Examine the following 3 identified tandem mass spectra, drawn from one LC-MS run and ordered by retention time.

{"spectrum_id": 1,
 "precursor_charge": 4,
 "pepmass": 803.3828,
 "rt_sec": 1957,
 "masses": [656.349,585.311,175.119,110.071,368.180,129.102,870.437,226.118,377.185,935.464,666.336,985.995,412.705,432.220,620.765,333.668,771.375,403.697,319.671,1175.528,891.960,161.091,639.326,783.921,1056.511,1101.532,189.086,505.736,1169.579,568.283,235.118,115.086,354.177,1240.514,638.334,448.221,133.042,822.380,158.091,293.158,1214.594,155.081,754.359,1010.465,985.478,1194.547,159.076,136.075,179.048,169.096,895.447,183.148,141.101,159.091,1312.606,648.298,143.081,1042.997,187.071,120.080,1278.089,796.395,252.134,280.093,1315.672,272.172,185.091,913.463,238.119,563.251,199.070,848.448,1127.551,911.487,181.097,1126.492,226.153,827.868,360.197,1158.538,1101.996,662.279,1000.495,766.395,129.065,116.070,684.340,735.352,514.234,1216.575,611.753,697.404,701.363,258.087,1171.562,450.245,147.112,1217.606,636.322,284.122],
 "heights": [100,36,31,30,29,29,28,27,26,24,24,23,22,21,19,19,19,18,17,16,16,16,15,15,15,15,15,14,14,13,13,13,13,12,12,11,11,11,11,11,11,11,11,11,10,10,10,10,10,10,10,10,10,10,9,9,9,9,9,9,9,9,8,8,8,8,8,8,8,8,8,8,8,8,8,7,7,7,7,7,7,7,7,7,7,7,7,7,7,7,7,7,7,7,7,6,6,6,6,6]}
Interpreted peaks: imm(H) (110.071), internal AA-CO (115.086), internal AP-CO (141.101), internal AA (143.081), y1-NH3 (158.091), internal SA (159.076), a2 (161.091), internal AP (169.096), y1 (175.119), internal AD (187.071), b2 (189.086), internal PQ (226.118), internal PH (235.118), internal DAP (284.122), y5^2+ (293.158), b6^2+ (333.668), internal PQQ (354.177), y3 (360.197), b7-H2O^2+ (368.180), b7^2+ (377.185), b8-H2O^2+ (403.697), b8^2+ (412.705), b4 (432.220), b9^2+ (448.221), b10^2+ (505.736), b11^2+ (563.251), y5-NH3 (568.283), y5 (585.311), b12-H2O^2+ (611.753), b12^2+ (620.765), a6 (638.334), y6-NH3 (639.326), y6 (656.349), b13-H2O^2+ (662.279), b6 (666.336), b7-H2O (735.352), y7-NH3 (754.359), y7 (771.375), y14^2+ (783.921), y15^2+ (848.448), y8 (870.437), y16^2+ (891.960), b9 (895.447), y17^2+ (935.464), y9 (985.478), y18^2+ (985.995), b10 (1010.465), y10 (1056.511), y21^2+ (1158.538), y11 (1169.579), b12 (1240.514), b24^2+ (1278.089)
Putative IDs:
#1 TSSRPHSAADDDTSSELQRLADVDAPQQGR: very high
Modified residues: none | Measured neutral mass: 3209.502 Da

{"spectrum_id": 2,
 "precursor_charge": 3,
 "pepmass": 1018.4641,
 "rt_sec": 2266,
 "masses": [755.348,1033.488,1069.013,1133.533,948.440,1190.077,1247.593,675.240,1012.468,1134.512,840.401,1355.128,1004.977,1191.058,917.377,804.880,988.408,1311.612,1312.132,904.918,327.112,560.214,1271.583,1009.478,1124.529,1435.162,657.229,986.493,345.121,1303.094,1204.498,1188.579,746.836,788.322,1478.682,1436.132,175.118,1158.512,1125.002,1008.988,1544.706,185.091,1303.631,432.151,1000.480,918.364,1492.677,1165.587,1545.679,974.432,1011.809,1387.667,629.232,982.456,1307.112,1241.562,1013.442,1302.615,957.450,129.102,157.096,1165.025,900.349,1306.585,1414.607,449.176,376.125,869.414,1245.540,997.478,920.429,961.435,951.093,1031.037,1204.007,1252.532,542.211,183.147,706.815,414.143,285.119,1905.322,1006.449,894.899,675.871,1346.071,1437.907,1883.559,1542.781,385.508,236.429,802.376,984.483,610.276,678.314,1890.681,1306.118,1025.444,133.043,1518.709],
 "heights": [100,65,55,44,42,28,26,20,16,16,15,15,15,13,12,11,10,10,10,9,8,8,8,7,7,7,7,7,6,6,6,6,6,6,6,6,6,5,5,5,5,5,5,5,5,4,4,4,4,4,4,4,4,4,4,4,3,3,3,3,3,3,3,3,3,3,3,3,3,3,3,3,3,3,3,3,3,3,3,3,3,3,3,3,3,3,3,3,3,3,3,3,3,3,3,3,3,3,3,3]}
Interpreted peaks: imm(C(cam)) (133.043), a2 (157.096), y1 (175.118), b2 (185.091), b3-H2O (327.112), b3 (345.121), internal C(cam)SQ (376.125), b4-H2O (414.143), b4 (432.151), b5-H2O (542.211), b5 (560.214), b6-H2O (657.229), b6 (675.240), y13^2+ (678.314), y14^2+ (706.815), y15-NH3^2+ (746.836), y15^2+ (755.348), b7 (788.322), y16^2+ (804.880), y17^2+ (840.401), b8-NH3 (900.349), y18^2+ (904.918), b8 (917.377), y19^2+ (948.440), b9 (988.408), y20^2+ (1004.977), precursor-H2O^3+ (1012.468), y21^2+ (1033.488), y22^2+ (1069.013), y23-H2O^2+ (1124.529), y23-NH3^2+ (1125.002), y23^2+ (1133.533), b11 (1158.512), y24^2+ (1190.077), b12 (1245.540), y25^2+ (1247.593), y26-H2O^2+ (1302.615), y26-NH3^2+ (1303.094), y26^2+ (1311.612), y27^2+ (1355.128), y28^2+ (1435.162), y29^2+ (1478.682), y15-NH3 (1492.677), b15 (1544.706)
Putative IDs:
#1 PSC(cam)SQDLEAGLSEAVPGSASMSRSATAAC(cam)R: very high
Modified residues: carbamidomethylation on C3 and carbamidomethylation on C29 | Measured neutral mass: 3052.370 Da

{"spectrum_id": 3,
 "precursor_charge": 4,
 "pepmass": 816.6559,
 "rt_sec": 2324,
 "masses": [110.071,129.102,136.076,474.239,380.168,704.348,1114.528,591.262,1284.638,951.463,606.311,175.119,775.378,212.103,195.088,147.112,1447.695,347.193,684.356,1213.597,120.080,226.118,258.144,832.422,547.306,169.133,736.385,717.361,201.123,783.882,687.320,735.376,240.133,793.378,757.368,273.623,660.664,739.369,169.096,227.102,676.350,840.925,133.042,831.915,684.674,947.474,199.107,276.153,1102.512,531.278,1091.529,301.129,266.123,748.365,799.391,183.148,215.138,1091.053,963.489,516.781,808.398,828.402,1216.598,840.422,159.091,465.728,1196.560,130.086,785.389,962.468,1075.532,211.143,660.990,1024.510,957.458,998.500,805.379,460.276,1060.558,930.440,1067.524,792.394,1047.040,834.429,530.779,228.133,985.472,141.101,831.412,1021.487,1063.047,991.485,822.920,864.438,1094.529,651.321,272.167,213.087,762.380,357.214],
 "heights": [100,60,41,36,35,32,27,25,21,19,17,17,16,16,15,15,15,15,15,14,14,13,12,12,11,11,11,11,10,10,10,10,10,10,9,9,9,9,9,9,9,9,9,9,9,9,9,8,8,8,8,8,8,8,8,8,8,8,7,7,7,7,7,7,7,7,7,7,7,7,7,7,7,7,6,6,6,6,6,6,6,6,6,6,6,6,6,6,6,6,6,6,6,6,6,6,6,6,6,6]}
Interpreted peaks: imm(H) (110.071), y1-H2O (129.102), y1-NH3 (130.086), imm(Y) (136.076), y1 (147.112), b2 (195.088), internal SL (201.123), internal NP (212.103), internal NL (228.133), y2-H2O (258.144), b3 (266.123), y2 (276.153), internal HY (301.129), y3 (347.193), internal LKD (357.214), b4 (380.168), y4 (460.276), b9-NH3^2+ (465.728), b9^2+ (474.239), b10^2+ (530.779), b10^2+ M+1 (531.278), y5 (547.306), b6 (591.262), b17^3+ (606.311), b18^3+ (660.664), a7 (676.350), b7-NH3 (687.320), b7 (704.348), b20^3+ (717.361), y7 (735.376), b14-H2O^2+ (739.369), b14^2+ (748.365), b15-NH3^2+ (775.378), b15^2+ (783.882), b16-H2O^2+ (831.412), b16-NH3^2+ (831.915), b16-NH3^2+ M+1 (832.422), b16^2+ (840.422), y15-NH3^2+ (840.925), y8 (864.438), b9-NH3 (930.440), b9 (947.474), y9 (951.463), b10 (1060.558), b20^2+ (1075.532), y20^2+ (1102.512), y10 (1114.528), y11-NH3 (1196.560), y11 (1213.597), y22^2+ (1216.598), y12 (1284.638), y13 (1447.695)
Putative IDs:
#1 HGANPNLKDIYGNTALHYAVYSESTSLAEK: very high
Modified residues: none | Measured neutral mass: 3262.594 Da

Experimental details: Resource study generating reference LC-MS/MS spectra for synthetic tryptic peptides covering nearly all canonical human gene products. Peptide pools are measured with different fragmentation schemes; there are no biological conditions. Recorded for this sample: run type: standard. Acquired with HCD fragmentation. No biological sample was used; the peptides were synthesised.